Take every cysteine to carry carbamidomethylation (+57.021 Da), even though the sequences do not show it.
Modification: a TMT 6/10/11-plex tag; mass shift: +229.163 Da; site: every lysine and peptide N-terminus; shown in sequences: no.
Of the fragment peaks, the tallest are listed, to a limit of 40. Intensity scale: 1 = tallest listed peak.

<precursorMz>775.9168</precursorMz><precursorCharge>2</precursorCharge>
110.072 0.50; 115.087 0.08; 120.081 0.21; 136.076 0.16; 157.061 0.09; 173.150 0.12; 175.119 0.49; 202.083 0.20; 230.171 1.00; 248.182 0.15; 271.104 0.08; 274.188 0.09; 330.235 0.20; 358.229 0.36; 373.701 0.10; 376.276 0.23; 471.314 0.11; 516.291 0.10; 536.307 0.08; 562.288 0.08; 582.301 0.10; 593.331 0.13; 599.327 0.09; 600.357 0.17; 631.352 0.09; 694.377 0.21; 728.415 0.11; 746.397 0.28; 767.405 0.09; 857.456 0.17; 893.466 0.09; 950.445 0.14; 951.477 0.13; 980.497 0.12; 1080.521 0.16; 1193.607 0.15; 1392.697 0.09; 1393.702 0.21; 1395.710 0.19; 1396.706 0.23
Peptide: QLEQETGCK
Confidence: 99%
Formula: C59[13C]8H113N15[15N]2O22S
Calculated mass: 1549.8176 Da
Intensity explained: 45%
Bonds covered: 8 of 8
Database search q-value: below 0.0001
Organism: Drosophila melanogaster
Observed mass: 1549.819 Da
Stretches of unproven order: none
Peak assignments:
| m/z | ion |
|---|---|
| 230.171 | intact tag |
| 330.235 | a1 |
| 358.229 | b1 |
| 376.276 | y1 |
| 471.314 | b2 |
| 536.307 | y2 |
| 593.331 | y3 |
| 600.357 | b3 |
| 694.377 | y4 |
| 728.415 | b4 |
| 767.405 | parent-NH3++ |
| 857.456 | b5 |
| 951.477 | y6 |
| 1080.521 | y7 |
| 1193.607 | y8 |

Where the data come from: Sample from Drosophila melanogaster. Sample details: extract: iPOND streptavidin pull-down of EdU-labelled nascent chromatin; multiplexed conditions: EdU pulse and thymidine chase replicates. The digest was prepared with trypsin. The data were collected using HCD fragmentation.